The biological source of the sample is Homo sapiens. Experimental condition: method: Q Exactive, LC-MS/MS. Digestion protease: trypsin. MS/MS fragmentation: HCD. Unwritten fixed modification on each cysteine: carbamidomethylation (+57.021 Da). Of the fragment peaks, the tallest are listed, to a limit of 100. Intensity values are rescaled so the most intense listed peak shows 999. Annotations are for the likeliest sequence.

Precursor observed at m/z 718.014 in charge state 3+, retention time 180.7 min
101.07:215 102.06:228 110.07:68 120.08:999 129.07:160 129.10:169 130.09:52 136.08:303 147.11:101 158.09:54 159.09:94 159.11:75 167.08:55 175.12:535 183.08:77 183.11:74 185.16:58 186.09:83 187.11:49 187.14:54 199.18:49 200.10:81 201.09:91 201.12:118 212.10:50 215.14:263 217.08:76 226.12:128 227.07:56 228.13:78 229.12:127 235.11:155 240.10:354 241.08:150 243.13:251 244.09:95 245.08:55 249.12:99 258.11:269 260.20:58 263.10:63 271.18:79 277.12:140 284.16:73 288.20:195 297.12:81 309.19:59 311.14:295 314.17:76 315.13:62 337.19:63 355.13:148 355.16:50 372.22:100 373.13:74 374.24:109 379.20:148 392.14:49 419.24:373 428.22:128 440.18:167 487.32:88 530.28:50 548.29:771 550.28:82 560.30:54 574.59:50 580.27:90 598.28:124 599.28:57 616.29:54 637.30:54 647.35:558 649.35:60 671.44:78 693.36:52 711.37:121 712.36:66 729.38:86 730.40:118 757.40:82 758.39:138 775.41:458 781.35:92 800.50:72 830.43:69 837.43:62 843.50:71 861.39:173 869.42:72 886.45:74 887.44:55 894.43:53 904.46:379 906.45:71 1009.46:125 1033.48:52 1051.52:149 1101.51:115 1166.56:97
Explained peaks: imm Q (101.07); imm E (102.06); imm F (120.08); y1-NH3 (158.09); y1 (175.12); int. GQ (186.09); int. VE-CO (201.12); a2 (215.14); int. QV (228.13); int. VE (229.12); int. DF-CO (235.11); int. EQ-H2O (240.10); b2 (243.13); int. QD (244.09); int. FE-CO (249.12); int. EQ (258.11); int. DF (263.10); y2-NH3 (271.18); int. FE (277.12); y2 (288.20); int. EGQ-H2O (297.12); int. EGQ (315.13); int. EQD-H2O (355.13); int. EQD (373.13); y6-H2O^2 (379.20); int. DFE (392.14); y3 (419.24); b4 (428.22); y4-H2O (530.28); y4 (548.29); b6-H2O (598.28); b6 (616.29); y5 (647.35); b7-H2O (711.37); b7-NH3 (712.36); b7 (729.38); y6-H2O (757.40); y6-NH3 (758.39); y6 (775.41); y7-H2O (886.45); y7 (904.46); y8 (1051.52); b10 (1101.51); y9 (1166.56)
Proposed peptide: LEGQSTIEQDFEQVEMIR - very high, 99%
Mods: none
Chemical formula: C91H146N24O34S
Cleavages seen: 13 of 17
Precursor neutral mass: 2151.020 Da